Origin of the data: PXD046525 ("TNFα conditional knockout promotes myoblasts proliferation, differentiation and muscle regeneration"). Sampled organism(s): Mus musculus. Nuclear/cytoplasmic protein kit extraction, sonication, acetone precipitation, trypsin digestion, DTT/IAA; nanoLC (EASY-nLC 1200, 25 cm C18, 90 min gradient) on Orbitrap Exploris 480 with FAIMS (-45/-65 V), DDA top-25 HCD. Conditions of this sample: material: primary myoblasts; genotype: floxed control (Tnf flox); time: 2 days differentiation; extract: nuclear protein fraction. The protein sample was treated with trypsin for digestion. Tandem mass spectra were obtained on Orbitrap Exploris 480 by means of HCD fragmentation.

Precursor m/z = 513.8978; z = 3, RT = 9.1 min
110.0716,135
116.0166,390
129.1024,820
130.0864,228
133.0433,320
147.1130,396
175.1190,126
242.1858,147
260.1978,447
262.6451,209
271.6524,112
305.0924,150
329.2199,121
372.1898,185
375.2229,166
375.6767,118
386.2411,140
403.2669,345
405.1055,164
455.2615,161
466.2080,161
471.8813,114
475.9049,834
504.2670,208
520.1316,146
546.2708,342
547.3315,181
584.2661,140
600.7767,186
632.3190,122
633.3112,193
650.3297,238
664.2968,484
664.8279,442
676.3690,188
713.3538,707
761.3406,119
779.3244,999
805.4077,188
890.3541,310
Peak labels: y1 (147.1130) | y2 (260.1978) | y3 (375.2229) | y4 (504.2670) | y5 (664.2968) | y6 (779.3244) | b2 (242.1858) | b3 (329.2199) | b4 (386.2411) | b5 (546.2708) | b6 (633.3112) | y1-18 (129.1024) | y1-17 (130.0864) | y7-17 (890.3541) | int SGC(cam) (305.0924) | int DC(cam)E (405.1055) | int DC(cam)ED (520.1316) | imm C(cam) (133.0433)
Putative IDs: {"KLSGC(cam)SQDC(cam)EDLK": 0.99}
Calculated mass: 1538.6705 Da | Matched intensity: 52% | Cleavages seen: 11 of 12 | From protein: Prolow-density lipoprotein receptor-related protein 1 (Lrp1, Q91ZX7) | Protein positions: 2949-2961 | Organism: Mus musculus | Order not shown by the fragments: K1-L2